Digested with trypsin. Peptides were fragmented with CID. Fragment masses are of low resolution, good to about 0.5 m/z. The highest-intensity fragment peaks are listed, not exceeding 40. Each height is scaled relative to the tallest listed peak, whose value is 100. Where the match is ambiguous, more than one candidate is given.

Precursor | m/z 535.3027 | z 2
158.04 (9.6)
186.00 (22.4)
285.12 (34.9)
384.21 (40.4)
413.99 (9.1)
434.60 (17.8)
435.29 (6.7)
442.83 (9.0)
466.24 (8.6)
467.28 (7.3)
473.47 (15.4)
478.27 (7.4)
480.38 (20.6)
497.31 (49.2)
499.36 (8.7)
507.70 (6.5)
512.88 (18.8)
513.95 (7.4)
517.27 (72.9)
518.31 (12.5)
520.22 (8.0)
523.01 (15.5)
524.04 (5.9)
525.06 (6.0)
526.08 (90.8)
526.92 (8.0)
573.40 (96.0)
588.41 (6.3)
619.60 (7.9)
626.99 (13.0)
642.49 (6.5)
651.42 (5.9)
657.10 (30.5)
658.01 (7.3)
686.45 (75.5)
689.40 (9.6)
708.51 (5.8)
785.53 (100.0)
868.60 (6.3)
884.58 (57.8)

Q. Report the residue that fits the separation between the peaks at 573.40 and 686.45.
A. The residue matching the gap of 113.05 is leucine or isoleucine (L/I), residue mass 113.08.

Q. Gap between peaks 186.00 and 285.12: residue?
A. The gap amounts to 99.12; the matching residue is valine (V) at residue mass 99.07.

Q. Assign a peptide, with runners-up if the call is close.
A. (cam)-GAVVLPNGTGK (probable)

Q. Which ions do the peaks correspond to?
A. a2 158.04 | b2 186.00 | b3 285.12 | b4 384.21 | y9(2+) 442.83 | y10(2+) 478.27 | b5 497.31 | prec-H2O(2+) 526.08 | y6 573.40 | y7 686.45 | b7 708.51 | y8 785.53 | y9 884.58

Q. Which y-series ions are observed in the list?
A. y6, y7, y8, y9 and y10.

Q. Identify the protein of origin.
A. Large ribosomal subunit protein uL1 (rplA, A6QEJ0), residues 61 to 71.

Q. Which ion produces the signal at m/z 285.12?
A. For m/z 285.12, the assignment is b3: the first 3 residues (GAV), charge 1+.

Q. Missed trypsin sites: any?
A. It has none.